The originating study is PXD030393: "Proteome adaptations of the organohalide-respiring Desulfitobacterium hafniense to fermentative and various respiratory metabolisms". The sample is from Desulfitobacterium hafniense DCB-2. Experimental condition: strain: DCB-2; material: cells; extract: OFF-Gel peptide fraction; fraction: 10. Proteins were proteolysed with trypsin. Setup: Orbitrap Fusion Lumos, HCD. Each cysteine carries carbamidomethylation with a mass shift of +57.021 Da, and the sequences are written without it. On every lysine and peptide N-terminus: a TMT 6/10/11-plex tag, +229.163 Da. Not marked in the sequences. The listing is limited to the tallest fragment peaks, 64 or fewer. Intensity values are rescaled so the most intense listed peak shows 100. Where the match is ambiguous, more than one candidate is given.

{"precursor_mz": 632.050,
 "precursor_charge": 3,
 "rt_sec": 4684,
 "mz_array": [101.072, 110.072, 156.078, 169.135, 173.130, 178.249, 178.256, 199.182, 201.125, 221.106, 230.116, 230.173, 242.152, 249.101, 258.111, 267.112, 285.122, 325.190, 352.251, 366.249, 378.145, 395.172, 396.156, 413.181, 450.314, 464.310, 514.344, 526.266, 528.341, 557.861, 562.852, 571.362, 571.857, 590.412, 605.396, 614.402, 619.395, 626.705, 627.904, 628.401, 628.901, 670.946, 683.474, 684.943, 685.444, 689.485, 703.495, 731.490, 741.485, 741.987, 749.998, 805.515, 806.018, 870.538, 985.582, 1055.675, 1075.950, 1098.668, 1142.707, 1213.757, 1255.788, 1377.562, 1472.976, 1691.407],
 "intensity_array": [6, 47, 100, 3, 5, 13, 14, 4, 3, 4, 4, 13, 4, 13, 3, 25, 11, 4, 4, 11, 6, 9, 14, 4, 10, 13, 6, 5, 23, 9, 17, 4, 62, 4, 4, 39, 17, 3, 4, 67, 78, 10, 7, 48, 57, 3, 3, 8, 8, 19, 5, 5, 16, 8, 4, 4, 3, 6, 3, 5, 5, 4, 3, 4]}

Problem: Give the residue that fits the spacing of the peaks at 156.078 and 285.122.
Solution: Subtraction gives 129.044, which matches the residue mass of glutamate (E) (129.043).

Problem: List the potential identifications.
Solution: {"SGKPVQSLIIQEH": "99%"}

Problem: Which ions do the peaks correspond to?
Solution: 101.072 Q immonium, 110.072 H immonium, 156.078 y1, 173.130 int SL-CO, 201.125 int SL, 230.116 int QE-CO, 230.173 cleaved tag, 242.152 int IQ, 258.111 int QE, 267.112 y2-H2O, 285.122 y2, 325.190 int PVQ, 366.249 b3²⁺, 395.172 y3-H2O, 396.156 y3-NH3, 413.181 y3, 464.310 b5²⁺, 526.266 y4, 528.341 b6²⁺, 562.852 b7-H2O²⁺, 571.857 b7²⁺, 619.395 b8-H2O²⁺, 628.401 b8²⁺, 628.901 b8²⁺ 13C, 684.943 b9²⁺, 685.444 b9²⁺ 13C, 703.495 a3, 731.490 b3, 741.485 b10²⁺, 805.515 b11²⁺, 1055.675 b6, 1142.707 b7, 1255.788 b8